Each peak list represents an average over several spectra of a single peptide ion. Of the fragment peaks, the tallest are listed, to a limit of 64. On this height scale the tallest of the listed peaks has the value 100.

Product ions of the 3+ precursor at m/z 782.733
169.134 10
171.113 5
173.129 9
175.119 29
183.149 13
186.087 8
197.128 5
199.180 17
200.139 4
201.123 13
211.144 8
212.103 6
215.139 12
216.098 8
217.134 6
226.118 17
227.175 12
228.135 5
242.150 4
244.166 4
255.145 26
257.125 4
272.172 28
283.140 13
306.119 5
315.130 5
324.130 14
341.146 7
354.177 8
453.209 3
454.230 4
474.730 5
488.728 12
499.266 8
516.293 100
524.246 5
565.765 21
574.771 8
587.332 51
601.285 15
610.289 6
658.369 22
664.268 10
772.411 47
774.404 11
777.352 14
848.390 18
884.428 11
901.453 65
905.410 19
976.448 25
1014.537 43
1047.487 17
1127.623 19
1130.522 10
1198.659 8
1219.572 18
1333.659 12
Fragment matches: y4+ at 516.293; y8+ at 901.453; y5+ at 587.332; y7+ at 772.411; y9+ at 1014.537; y1+ at 175.119; y2+ at 272.172; y2-NH3+ at 255.145; b10+ at 976.448; y6+ at 658.369; b12-H2O++ at 565.765; y10+ at 1127.623; b9+ at 905.410; b8+ at 848.390; b13+ at 1219.572; int(LL-CO) at 199.180; b11+ at 1047.487; b13-H2O++ at 601.285; b7+ at 777.352; b3+ at 324.130; b10++ at 488.728; int(LL) at 227.175; y8-NH3+ at 884.428; b12-H2O+ at 1130.522; b6+ at 664.268; int(NAAP) at 354.177; y4-NH3+ at 499.266; int(NA) at 186.087; y11+ at 1198.659; b12++ at 574.771; int(PNE) at 341.146; int(PN) at 212.103; b13++ at 610.289; int(ENA) at 315.130; b11++ at 524.246; b3-H2O+ at 306.119; int(IAG) at 242.150; int(NAA) at 257.125; int(PNEI) at 454.230; b9++ at 453.209
Best hit: GEHPNEIAGAATALLENAAPFPR (99%)
Molecular formula: C103H160N30O33
Monoisotopic mass: 2345.1764 Da
Source protein: Bifunctional protein TrpGD (trpGD, P00904)
Position in protein: 246-268
Organism: Escherichia coli
Order taken from the database: G1-H3, P4-E6, P20-F21

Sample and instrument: In terms of species, the sample is from Escherichia coli. Fragmentation used: HCD.